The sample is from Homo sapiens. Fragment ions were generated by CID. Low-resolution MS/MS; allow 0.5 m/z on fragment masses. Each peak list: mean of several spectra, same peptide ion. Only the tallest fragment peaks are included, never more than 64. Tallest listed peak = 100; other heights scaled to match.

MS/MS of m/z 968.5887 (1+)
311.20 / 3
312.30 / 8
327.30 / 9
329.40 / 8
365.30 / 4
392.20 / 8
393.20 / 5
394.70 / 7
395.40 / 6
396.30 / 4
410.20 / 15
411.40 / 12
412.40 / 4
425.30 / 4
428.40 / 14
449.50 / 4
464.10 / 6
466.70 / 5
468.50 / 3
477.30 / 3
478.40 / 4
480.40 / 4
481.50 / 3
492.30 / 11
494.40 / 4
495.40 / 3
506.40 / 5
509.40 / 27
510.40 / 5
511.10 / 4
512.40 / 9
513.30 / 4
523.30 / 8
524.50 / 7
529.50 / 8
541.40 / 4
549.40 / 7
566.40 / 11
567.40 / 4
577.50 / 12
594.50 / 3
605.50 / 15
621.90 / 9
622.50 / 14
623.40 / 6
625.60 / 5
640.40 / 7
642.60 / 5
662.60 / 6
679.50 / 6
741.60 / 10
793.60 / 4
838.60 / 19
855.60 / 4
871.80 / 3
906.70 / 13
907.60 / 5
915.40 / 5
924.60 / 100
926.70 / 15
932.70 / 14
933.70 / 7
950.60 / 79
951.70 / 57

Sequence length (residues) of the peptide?
Peptide length = 9 residues.

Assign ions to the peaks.
y3 +GPR (329.40); y4 +V (428.40); y7 +VIT (741.60); b3 +LNV (327.30); y3-NH3 (312.30); y5-NH3 (512.40); y8-NH3 (838.60); b6-H2O (622.50); precursor-H2O (950.60); y5-NH3 isotope (513.30); b6-H2O isotope (623.40)

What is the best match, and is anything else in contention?
LNVITVGPR (prob. 0.99)